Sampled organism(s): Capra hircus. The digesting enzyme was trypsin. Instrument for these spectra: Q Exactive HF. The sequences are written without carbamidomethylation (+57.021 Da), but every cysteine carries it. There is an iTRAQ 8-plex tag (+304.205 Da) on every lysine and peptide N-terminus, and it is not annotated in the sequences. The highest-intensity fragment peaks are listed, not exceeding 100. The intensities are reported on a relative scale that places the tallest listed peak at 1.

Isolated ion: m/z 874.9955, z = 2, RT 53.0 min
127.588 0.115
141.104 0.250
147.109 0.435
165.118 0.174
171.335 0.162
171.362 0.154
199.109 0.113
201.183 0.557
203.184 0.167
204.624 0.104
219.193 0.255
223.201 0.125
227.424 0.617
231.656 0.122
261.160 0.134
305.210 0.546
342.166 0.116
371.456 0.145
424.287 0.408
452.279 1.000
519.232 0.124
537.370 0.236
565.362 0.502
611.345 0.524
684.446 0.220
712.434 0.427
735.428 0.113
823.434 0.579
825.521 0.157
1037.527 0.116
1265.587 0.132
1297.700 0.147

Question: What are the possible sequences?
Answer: {"FLFLTPDCK": "99%"}

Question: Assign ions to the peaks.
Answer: 452.279 is b1, 823.434 is y4, 305.210 is tag ion, 611.345 is y2, 565.362 is b2, 712.434 is b3, 424.287 is a1, 537.370 is a2, 684.446 is a3, 825.521 is b4, 1297.700 is y8, 261.160 is int. LF, 199.109 is int. TP

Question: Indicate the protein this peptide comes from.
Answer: Thiol proteinase inhibitor (KNG1, A0A452E819), residues 210 to 218 (other genes whose proteins hold it: 3).

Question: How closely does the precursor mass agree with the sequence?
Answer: The error is -1.6 ppm, given a calculated m/z of 874.9969.